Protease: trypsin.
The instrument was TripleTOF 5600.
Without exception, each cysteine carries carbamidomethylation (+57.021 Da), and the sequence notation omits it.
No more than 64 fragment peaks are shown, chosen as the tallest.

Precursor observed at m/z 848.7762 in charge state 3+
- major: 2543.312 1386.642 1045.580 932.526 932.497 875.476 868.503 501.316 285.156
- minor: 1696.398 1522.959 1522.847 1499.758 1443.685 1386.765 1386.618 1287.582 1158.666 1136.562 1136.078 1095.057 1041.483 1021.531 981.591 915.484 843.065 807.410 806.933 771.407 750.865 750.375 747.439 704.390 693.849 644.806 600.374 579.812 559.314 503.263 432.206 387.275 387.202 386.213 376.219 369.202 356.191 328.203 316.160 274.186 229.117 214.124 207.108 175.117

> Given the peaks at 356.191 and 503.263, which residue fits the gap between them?
The distance between the peaks is 147.072, which fits the residue mass of phenylalanine (F), 147.068.

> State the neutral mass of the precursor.
Neutral mass: 2543.307 Da; formula: (m/z − 1.00728) × 3.

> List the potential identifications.
1. AAAAAFGDDPATVEVLIGQM[+15.9949]VNLVR, 99%

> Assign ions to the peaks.
175.12 -> y1, 274.19 -> y2, 387.28 -> y3, 501.32 -> y4, 600.37 -> y5, 875.48 -> y7, 932.50 -> y8, 1045.58 -> y9, 1158.67 -> y10, 1386.77 -> y12, 1021.53 -> y19++, 1095.06 -> y20++, 285.16 -> b4, 356.19 -> b5, 503.26 -> b6, 1287.58 -> b14, 1386.64 -> b15, 1499.76 -> b16, 868.50 -> y8-CH4SO, 915.48 -> y8-NH3, 1041.48 -> b12-H2O, 229.12 -> int(VE)

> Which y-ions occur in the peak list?
y1, y2, y3, y4, y5, y7, y8, y9, y10, y12, y19 and y20.

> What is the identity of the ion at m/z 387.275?
m/z 387.275 is assigned as y3, that is, the last 3 residues (LVR), charge 1+.